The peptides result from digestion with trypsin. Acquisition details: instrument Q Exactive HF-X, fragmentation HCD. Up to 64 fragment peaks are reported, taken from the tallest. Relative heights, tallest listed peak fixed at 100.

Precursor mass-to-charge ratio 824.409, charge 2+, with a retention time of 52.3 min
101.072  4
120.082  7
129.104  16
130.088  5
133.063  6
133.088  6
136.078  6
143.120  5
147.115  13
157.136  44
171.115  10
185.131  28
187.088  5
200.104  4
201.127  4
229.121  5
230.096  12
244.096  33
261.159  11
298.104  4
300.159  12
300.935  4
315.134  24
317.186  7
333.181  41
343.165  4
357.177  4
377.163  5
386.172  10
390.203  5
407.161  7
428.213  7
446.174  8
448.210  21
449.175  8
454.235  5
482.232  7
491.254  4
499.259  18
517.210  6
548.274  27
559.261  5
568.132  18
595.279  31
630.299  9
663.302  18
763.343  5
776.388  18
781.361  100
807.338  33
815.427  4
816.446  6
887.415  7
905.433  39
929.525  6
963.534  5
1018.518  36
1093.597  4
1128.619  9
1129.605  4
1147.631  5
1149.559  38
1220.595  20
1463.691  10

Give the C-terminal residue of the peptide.
Lysine, K.

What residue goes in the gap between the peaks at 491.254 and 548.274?
The spacing comes out at 57.020. That corresponds to glycine (G), residue mass 57.021.

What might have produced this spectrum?
AIDQAMIELDGTENK, 0.99

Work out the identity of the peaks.
101.07 -> imm Q; 129.10 -> y(1)-H2O; 130.09 -> y(1)-NH3; 147.12 -> y(1); 157.14 -> a(2); 185.13 -> b(2); 200.10 -> internal QA; 201.13 -> internal ID-CO; 229.12 -> internal ID; 244.10 -> internal DQ; 261.16 -> y(2); 300.16 -> b(3); 315.13 -> internal DQA; 390.20 -> y(3); 446.17 -> internal DQAM; 482.23 -> b(5)-NH3; 491.25 -> y(4); 499.26 -> b(5); 548.27 -> y(5); 630.30 -> b(6); 663.30 -> y(6); 776.39 -> y(7); 887.42 -> y(8)-H2O; 905.43 -> y(8); 1018.52 -> y(9); 1149.56 -> y(10); 1220.60 -> y(11); 1463.69 -> y(13)

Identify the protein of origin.
Enolase (eno, A0AB35G0D6, Leuconostoc gelidum), residues 90 to 104 (not unique: other genes encoding it, 1).

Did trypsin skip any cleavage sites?
The peptide contains none.